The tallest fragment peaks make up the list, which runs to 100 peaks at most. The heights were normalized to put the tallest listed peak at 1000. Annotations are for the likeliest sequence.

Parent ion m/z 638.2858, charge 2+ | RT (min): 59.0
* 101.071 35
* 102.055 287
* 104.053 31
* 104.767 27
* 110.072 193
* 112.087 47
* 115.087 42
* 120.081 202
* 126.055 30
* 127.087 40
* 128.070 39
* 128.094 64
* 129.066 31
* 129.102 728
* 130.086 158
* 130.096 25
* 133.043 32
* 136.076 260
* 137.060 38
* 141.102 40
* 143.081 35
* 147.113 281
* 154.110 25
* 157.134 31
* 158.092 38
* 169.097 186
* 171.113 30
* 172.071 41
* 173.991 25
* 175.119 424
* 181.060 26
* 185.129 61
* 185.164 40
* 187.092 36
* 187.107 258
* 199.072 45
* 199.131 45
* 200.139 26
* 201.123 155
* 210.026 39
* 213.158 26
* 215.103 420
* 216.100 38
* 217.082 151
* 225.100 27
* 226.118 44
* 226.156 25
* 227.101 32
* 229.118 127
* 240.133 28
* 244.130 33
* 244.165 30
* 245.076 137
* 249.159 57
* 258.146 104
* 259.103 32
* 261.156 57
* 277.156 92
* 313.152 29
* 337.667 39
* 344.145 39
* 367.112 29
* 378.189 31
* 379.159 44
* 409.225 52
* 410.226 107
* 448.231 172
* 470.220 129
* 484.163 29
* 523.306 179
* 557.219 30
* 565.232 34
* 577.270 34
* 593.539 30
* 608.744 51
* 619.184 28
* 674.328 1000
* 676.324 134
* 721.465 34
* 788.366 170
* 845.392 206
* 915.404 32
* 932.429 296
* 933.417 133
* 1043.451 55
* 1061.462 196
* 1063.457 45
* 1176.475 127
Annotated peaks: 102.055 immonium E; 112.087 immonium R-NH3; 133.043 immonium C(cam); 158.092 y1-NH3; 175.119 y1; 187.107 a2; 215.103 b2; 259.103 internal-SGN; 337.667 y5^2; 344.145 b3; 448.231 y3; 577.270 y4; 674.328 y5; 788.366 y6; 845.392 y7; 915.404 y8-NH3; 932.429 y8; 1043.451 y9-H2O; 1061.462 y9; 1176.475 y10
Candidate: VDESGNPEC(+57.02)LR (confidence 0.99)
Molecular formula: C50H82N16O21S
Monoisotopic mass: 1274.5561 Da
Error: +0.7 ppm
Cleavages seen: 9 of 10
Order not fixed by the main ion series: C9-L10

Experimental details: Taxonomy: Homo sapiens. Fragmentation = HCD.